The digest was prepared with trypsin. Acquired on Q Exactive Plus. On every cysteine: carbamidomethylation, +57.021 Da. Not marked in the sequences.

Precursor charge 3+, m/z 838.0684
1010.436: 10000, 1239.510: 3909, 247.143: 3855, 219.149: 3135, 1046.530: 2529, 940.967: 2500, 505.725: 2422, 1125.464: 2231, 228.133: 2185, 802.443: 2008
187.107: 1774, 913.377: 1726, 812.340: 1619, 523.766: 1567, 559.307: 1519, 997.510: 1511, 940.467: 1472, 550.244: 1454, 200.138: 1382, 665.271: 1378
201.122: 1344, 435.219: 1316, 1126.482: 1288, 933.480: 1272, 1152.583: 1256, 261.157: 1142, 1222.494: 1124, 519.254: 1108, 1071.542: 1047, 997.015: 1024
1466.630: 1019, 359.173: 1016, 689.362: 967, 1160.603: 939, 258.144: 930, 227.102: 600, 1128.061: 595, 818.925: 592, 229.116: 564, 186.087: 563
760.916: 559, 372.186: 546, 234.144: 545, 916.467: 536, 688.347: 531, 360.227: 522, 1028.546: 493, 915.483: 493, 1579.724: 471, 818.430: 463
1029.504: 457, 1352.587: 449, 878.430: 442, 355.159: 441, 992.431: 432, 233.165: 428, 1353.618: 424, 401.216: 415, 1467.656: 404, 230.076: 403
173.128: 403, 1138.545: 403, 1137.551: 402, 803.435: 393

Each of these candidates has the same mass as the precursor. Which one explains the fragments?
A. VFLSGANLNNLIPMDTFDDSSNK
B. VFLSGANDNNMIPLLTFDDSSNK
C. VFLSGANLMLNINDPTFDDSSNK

VFLSGANLMLNINDPTFDDSSNK, listed as C.

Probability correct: 0.99
Fragment annotation: 261.157 = y2 +NK | 435.219 = y4 +SS | 550.244 = y5 +D | 665.271 = y6 +D | 812.340 = y7 +F | 913.377 = y8 +T | 1010.436 = y9 +P | 505.725 = y9 2+ | 1125.464 = y10 +D | 1239.510 = y11 +N | 1352.587 = y12 +I | 1466.630 = y13 +N | 1579.724 = y14 +L | 247.143 = b2 +VF | 360.227 = b3 +L | 689.362 = b7 | 802.443 = b8 +L | 933.480 = b9 +M | 1160.603 = b11 +LN | 992.431 = y9-H2O | 1222.494 = y11-NH3 | 915.483 = b9-H2O | 916.467 = b9-NH3 | 1028.546 = b10-H2O | 219.149 = a2 | 173.128 = internal LS-CO | 186.087 = internal AN | 200.138 = internal NL-CO | 201.122 = internal LS | 228.133 = internal NL | 230.076 = internal ND | 258.144 = internal LSG | 359.173 = internal NLM